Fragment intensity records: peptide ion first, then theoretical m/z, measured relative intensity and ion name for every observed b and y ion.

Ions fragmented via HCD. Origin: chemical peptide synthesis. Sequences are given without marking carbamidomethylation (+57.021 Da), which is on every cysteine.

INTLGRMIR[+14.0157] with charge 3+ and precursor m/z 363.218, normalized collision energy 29
- 189.1346/20 y(1)
- 228.1343/4 b(2)
- 302.2187/3 y(2)
- 323.6945/9 y(5)²⁺
- 380.2365/10 y(6)²⁺
- 430.7604/47 y(7)²⁺
- 433.2592/6 y(3)
- 487.7818/100 y(8)²⁺
- 646.3817/1 y(5)
- 786.4291/5 b(7)

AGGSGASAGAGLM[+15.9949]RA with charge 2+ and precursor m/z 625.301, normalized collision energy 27
- 129.0659/5 b(2)
- 186.0873/6 b(3)
- 246.1561/7 y(2)
- 273.1194/18 b(4)
- 330.1408/16 b(5)
- 393.1915/13 y(3)
- 401.1779/26 b(6)
- 425.2160/1 y(9)²⁺
- 460.7346/1 y(10)²⁺
- 488.2100/14 b(7)
- 489.2453/4 y(11)²⁺
- 506.2755/6 y(4)
- 532.7613/8 y(12)²⁺
- 559.2471/14 b(8)
- 561.2720/14 y(13)²⁺
- 563.2970/46 y(5)
- 580.7775/13 b(14)²⁺
- 589.7828/11 y(14)²⁺
- 634.3341/23 y(6)
- 687.3057/8 b(10)
- 691.3556/100 y(7)
- 744.3271/1 b(11)
- 762.3927/59 y(8)
- 849.4247/91 y(9)
- 857.4112/3 b(12)
- 920.4619/22 y(10)
- 977.4833/30 y(11)
- 1064.5153/2 y(12)
- 1121.5367/2 y(13)

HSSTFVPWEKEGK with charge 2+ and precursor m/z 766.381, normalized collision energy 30
- 147.1128/6 y(1)
- 204.1343/17 y(2)
- 225.0982/70 b(2)
- 333.1768/21 y(3)
- 413.1779/17 b(4)
- 461.2718/21 y(4)
- 560.2463/16 b(5)
- 659.3148/60 b(6)
- 664.8171/6 b(11)²⁺
- 693.3279/7 b(12)²⁺
- 697.8512/7 y(12)²⁺
- 873.4465/100 y(7)
- 972.5149/17 y(8)
- 1071.4894/5 b(9)
- 1119.5834/6 y(9)
- 1307.6631/35 y(11)
- 1394.6951/17 y(12)

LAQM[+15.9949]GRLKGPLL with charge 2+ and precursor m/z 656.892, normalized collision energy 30
- 132.1019/8 y(1)
- 185.1284/13 b(2)
- 245.1860/9 y(2)
- 313.1870/45 b(3)
- 342.2387/53 y(3)
- 399.2602/80 y(4)
- 460.2224/13 b(4)
- 486.2764/15 b(9)²⁺
- 500.8022/15 y(9)²⁺
- 527.3552/20 y(5)
- 534.8028/16 b(10)²⁺
- 591.3448/53 b(11)²⁺
- 600.3501/58 y(11)²⁺
- 640.4392/11 y(6)
- 673.3450/14 b(6)
- 786.4291/21 b(7)
- 796.5403/6 y(7)
- 853.5618/46 y(8)
- 914.5240/100 b(8)
- 971.5455/40 b(9)
- 1000.5972/46 y(9)